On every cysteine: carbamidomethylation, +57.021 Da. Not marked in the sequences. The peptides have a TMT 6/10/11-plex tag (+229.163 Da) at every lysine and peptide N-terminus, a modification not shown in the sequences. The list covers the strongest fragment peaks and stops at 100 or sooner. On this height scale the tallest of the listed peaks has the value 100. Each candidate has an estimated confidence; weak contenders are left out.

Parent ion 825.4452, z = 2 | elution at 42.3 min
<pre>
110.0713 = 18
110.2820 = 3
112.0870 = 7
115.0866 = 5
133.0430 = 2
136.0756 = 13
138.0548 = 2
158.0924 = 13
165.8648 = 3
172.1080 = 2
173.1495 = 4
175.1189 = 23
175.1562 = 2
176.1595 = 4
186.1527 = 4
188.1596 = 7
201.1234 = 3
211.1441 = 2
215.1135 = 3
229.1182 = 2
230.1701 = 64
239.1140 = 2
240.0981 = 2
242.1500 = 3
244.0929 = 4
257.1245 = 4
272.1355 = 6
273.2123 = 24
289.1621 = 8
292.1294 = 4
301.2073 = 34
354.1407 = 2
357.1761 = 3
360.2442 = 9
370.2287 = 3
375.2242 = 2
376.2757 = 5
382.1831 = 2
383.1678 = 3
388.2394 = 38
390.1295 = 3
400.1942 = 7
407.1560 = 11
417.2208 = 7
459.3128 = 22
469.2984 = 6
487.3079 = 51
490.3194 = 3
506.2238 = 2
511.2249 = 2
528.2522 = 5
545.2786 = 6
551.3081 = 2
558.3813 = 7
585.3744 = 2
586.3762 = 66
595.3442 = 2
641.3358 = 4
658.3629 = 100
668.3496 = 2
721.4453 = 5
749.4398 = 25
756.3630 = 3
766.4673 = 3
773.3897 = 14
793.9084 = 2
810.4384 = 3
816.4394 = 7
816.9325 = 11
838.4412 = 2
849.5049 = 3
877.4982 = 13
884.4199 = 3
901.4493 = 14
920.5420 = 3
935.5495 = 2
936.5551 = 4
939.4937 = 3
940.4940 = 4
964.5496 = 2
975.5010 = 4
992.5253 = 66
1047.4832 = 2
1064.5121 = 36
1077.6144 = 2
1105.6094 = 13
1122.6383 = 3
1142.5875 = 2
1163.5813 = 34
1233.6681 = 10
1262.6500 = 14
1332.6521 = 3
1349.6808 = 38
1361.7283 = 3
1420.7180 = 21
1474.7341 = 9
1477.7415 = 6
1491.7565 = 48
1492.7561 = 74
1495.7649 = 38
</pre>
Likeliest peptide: ASVVYQDLQQGGR, probability 0.99
PTMs: only the fixed ones; Calculated monoisotopic mass: 1648.8736 Da; Share of listed intensity explained: 73%; Bonds covered: 11 of 12; Protein match: Lysophospholipase-like protein 1 (Lyplal1, Q3UFF7); Taxon: Mus musculus; Neutral mass: 1648.876 Da; Stretches of unproven order: none
Identified fragments: 175.1189 y1, 289.1621 y3, 417.2208 y4, 545.2786 y5, 658.3629 y6, 773.3897 y7, 901.4493 y8, 1064.5121 y9, 1163.5813 y10, 1262.6500 y11, 1349.6808 y12, 301.2073 b1, 388.2394 b2, 487.3079 b3, 586.3762 b4, 749.4398 b5, 877.4982 b6, 992.5253 b7, 1105.6094 b8, 1233.6681 b9, 1361.7283 b10, 158.0924 y1-NH3, 215.1135 y2-NH3, 272.1355 y3-NH3, 400.1942 y4-NH3, 528.2522 y5-NH3, 641.3358 y6-NH3, 756.3630 y7-NH3, 884.4199 y8-NH3, 1047.4832 y9-NH3, 1332.6521 y12-NH3, 370.2287 b2-H2O, 469.2984 b3-H2O, 975.5010 b7-NH3, 273.2123 a1, 360.2442 a2, 459.3128 a3, 558.3813 a4, 721.4453 a5, 849.5049 a6, 1077.6144 a8, 816.4394 prec-H2O 2+, 816.9325 prec-NH3 2+, 201.1234 DL-CO internal, 229.1182 DL internal, 242.1500 LQ internal, 244.0929 QD internal, 257.1245 QQ internal, 292.1294 YQ internal, 357.1761 QDL internal, 407.1560 YQD internal, 506.2238 VYQD internal, 112.0870 imm R-NH3, 136.0756 imm Y, 230.1701 cleaved tag

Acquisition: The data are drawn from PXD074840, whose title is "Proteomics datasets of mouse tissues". In terms of species, the sample is from Mus musculus. Sample conditions: strain: C57BL/6N; sex: male and female mixed in TMT set. Digestion: trypsin. Fragment spectra were generated by HCD and measured on Orbitrap Exploris 240.